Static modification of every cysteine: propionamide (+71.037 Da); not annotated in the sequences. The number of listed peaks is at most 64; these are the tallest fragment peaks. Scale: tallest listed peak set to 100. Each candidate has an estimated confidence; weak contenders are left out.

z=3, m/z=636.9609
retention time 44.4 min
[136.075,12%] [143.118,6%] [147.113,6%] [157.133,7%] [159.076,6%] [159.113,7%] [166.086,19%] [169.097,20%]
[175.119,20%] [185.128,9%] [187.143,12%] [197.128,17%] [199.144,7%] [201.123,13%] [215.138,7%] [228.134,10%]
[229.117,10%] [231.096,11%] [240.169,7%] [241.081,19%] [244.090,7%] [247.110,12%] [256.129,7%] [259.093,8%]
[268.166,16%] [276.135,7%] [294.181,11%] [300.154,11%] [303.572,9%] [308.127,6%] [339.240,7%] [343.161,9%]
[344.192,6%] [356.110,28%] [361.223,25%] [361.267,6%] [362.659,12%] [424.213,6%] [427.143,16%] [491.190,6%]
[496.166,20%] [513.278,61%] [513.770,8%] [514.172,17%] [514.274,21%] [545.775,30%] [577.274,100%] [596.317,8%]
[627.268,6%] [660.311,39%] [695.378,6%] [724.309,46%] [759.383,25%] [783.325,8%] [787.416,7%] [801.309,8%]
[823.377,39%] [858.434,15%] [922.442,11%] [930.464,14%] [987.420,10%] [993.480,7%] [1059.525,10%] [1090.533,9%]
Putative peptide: EEDASLSSPAVVM[Oxidation]PTM[Oxidation]GR
Estimated probability: 0.90
PTMs: oxidation on M13 and oxidation on M16
Molecular formula: C77H129N21O31S2
Precursor error: +0.2 ppm
Bonds covered: 8 of 17
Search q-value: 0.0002
Protein: Methylmalonate-semialdehyde/malonate-semialdehyde dehydrogenase [acylating], mitochondrial (ALDH6A1, Q07536)
Species: Bos taurus
Observed mass: 1907.861 Da
Stretches of unproven order: D3-S8, P14-G17
Ion assignments:
577.274: y5
513.278: y5-CH4SO
724.309: y6
660.311: y6-CH4SO
823.377: y7
545.775: y10 2+
356.110: b3-H2O
759.383: y15-H2O 2+
175.119: y1
169.097: internal-PA
241.081: b2-H2O
514.172: b5-H2O
427.143: b4-H2O
268.166: internal-PAV
201.123: internal-SL
247.110: internal-VM[Oxidation]
362.659: y6 2+
922.442: y8
231.096: a2
987.420: b10
343.161: internal-SSPA
1090.533: y10
259.093: b2
513.770: y10-CH4SO 2+
199.144: internal-VV
993.480: y9
256.129: internal-SPA
627.268: b6-H2O
159.076: internal-AS

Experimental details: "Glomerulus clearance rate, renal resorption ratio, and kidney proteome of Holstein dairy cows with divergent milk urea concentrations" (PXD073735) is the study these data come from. The sample analysed here came from Bos taurus. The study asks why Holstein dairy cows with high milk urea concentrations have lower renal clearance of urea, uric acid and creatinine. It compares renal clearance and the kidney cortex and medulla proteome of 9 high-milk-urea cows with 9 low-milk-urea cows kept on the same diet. The sample: strain: German Holstein; material: kidney cortex and medulla; medium: total mixed ration, 15% crude protein. The digestion used trypsin. For these measurements the instrument was Q Exactive HF.